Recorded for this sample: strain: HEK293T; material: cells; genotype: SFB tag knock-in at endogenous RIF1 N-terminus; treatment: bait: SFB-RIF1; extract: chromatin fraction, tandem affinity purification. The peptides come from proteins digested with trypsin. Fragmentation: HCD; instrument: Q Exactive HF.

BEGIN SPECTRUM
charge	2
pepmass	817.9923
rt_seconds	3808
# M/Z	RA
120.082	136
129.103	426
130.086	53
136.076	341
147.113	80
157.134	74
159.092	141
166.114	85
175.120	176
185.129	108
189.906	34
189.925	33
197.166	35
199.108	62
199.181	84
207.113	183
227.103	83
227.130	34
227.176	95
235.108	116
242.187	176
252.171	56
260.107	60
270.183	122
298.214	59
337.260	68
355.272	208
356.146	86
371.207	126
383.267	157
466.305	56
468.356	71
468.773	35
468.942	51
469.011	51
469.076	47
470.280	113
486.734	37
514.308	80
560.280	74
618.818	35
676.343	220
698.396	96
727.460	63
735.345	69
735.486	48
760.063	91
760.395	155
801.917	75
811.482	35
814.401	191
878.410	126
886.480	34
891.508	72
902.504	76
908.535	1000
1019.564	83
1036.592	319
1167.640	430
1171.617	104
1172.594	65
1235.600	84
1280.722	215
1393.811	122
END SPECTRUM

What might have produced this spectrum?
LKLLMQPLSSIHVR, probability 0.99

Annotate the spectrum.
y1: 175.120
b2: 242.187
b3-H2O: 337.260
b3: 355.272
b4: 468.356
y6: 698.396
b6: 727.460
y7: 811.482
y8-NH3: 891.508
y8: 908.535
y9-NH3: 1019.564
y9: 1036.592
y10: 1167.640
y11: 1280.722
y12: 1393.811

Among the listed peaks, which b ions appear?
b2, b3, b4 and b6.

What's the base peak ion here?
m/z 908.535 is labelled y8, which refers to the last 8 residues (PLSSIHVR), charge 1+.

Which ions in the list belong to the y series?
y1, y6, y7, y8, y9, y10, y11 and y12.